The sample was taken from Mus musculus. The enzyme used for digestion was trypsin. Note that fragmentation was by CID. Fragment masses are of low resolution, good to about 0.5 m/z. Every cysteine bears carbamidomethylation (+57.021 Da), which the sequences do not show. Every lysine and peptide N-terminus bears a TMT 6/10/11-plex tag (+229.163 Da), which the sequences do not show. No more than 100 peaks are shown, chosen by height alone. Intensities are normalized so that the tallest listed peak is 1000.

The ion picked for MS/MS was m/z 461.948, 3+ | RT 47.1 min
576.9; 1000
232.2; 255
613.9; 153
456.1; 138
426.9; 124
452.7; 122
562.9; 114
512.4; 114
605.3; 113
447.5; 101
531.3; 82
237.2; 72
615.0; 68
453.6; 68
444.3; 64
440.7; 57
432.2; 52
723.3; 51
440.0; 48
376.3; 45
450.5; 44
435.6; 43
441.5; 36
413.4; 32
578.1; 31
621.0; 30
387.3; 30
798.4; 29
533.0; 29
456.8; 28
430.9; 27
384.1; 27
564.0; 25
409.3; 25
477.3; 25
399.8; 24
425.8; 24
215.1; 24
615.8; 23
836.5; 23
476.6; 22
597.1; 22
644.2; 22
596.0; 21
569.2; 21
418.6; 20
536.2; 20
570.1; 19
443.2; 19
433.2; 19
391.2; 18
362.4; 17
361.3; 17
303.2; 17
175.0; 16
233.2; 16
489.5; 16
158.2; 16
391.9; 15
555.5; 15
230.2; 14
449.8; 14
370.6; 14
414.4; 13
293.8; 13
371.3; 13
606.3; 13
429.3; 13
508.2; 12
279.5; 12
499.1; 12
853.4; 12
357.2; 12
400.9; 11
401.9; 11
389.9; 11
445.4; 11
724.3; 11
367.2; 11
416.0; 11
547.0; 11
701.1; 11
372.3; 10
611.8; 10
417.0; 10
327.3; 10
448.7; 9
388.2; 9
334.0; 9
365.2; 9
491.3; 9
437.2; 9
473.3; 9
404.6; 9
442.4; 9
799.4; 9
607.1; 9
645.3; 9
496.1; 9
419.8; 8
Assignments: 232.2: y2 +GR, 432.2: y4 +AE, 531.3: y5 +V, 798.4: y8 +PGI, 399.8: y8 2+, 512.4: b8 2+, 576.9: b9 2+ +E, 605.3: b10 2+ +G, 215.1: y2-NH3, 447.5: y9-H2O 2+, 433.2: y4 M+1, 799.4: y8 M+1
Likeliest peptide: SRLPGIVAEGR (confidence 0.99)
Molecular formula: C57[13C]4H107N18[15N]O17 | Backbone bonds with an ion: 6 of 10 | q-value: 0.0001 | Source protein: Antithrombin-III (SERPINC1, P41361) | Location: 382-392 | Organism: Bos taurus | Stretches of unproven order: S1-L3, P4-I6